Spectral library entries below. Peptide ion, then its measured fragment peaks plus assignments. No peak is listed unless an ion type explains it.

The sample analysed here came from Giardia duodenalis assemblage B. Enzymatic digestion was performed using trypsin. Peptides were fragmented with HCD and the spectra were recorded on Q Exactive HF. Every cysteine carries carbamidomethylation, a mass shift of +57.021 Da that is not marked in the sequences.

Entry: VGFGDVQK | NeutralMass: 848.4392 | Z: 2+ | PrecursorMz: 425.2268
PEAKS
m/z 72.082 intensiteit 100 (imm(V))
m/z 84.045 intensiteit 2 (imm(Q-NH3))
m/z 84.081 intensiteit 7 (imm(K-NH3))
m/z 101.071 intensiteit 4 (imm(Q))
m/z 120.081 intensiteit 29 (imm(F))
m/z 129.102 intensiteit 23 (a2)
m/z 130.086 intensiteit 4 (y1-NH3)
m/z 147.113 intensiteit 8 (y1)
m/z 157.097 intensiteit 13 (b2)
m/z 177.102 intensiteit 4 (GF-CO internal)
m/z 205.096 intensiteit 2 (GF internal)
m/z 228.135 intensiteit 3 (VQ internal)
m/z 257.161 intensiteit 4 (y2-H2O)
m/z 258.144 intensiteit 7 (y2-NH3)
m/z 275.171 intensiteit 6 (y2)
m/z 320.124 intensiteit 3 (FGD internal)
m/z 347.183 intensiteit 4 (y6++)
m/z 374.242 intensiteit 7 (y3)
m/z 377.144 intensiteit 2 (GFGD internal)
m/z 546.288 intensiteit 12 (y5)
m/z 693.354 intensiteit 7 (y6)
m/z 750.377 intensiteit 20 (y7)
$$$$
Posterior probability: 99%

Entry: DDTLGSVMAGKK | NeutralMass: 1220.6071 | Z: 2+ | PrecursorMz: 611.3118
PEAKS
m/z 86.097 intensiteit 85 (imm(L/I))
m/z 129.102 intensiteit 51 (y1-H2O)
m/z 130.086 intensiteit 15 (y1-NH3)
m/z 147.113 intensiteit 29 (y1)
m/z 186.124 intensiteit 11 (GK internal)
m/z 187.144 intensiteit 26 (TL-CO internal)
m/z 197.129 intensiteit 13 (TL-H2O internal)
m/z 215.139 intensiteit 17 (TL internal)
m/z 231.061 intensiteit 36 (b2)
m/z 304.113 intensiteit 12 (a3)
m/z 314.098 intensiteit 38 (b3-H2O)
m/z 332.108 intensiteit 50 (b3)
m/z 332.228 intensiteit 12 (y3)
m/z 403.266 intensiteit 12 (y4)
m/z 534.305 intensiteit 16 (y5)
m/z 720.410 intensiteit 16 (y7)
m/z 777.428 intensiteit 100 (y8)
m/z 890.516 intensiteit 24 (y9)
$$$$
Posterior probability: 99%

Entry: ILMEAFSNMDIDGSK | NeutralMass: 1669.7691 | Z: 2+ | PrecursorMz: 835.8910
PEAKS
m/z 120.081 intensiteit 15 (imm(F))
m/z 129.102 intensiteit 25 (y1-H2O)
m/z 199.181 intensiteit 86 (a2)
m/z 217.137 intensiteit 14 (LM-CO internal)
m/z 227.175 intensiteit 100 (b2)
m/z 233.095 intensiteit 17 (ME-CO internal)
m/z 245.131 intensiteit 14 (LM internal)
m/z 261.090 intensiteit 42 (ME internal)
m/z 291.166 intensiteit 29 (y3)
m/z 332.127 intensiteit 34 (MEA internal)
m/z 358.215 intensiteit 14 (b3)
m/z 374.174 intensiteit 12 (y7-H2O++)
m/z 406.192 intensiteit 27 (y4)
m/z 445.212 intensiteit 17 (LMEA internal)
m/z 519.277 intensiteit 21 (y5)
m/z 634.301 intensiteit 22 (y6)
m/z 765.343 intensiteit 17 (y7)
m/z 879.389 intensiteit 25 (y8)
m/z 966.420 intensiteit 72 (y9)
m/z 1113.488 intensiteit 72 (y10)
m/z 1184.524 intensiteit 58 (y11)
m/z 1313.562 intensiteit 36 (y12)
m/z 1444.610 intensiteit 42 (y13)
$$$$
Posterior probability: 99%

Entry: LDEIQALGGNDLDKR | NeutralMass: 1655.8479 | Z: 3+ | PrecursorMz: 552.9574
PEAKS
m/z 175.119 intensiteit 48 (y1)
m/z 201.123 intensiteit 50 (a2)
m/z 229.118 intensiteit 85 (b2)
m/z 242.150 intensiteit 24 (ALG internal)
m/z 303.213 intensiteit 87 (y2)
m/z 313.187 intensiteit 31 (IQA internal)
m/z 358.160 intensiteit 55 (b3)
m/z 437.723 intensiteit 15 (y8++)
m/z 494.263 intensiteit 17 (y9++)
m/z 585.299 intensiteit 20 (y11-NH3++)
m/z 817.420 intensiteit 23 (y7)
m/z 874.435 intensiteit 100 (y8)
m/z 987.514 intensiteit 46 (y9)
$$$$
Posterior probability: 99%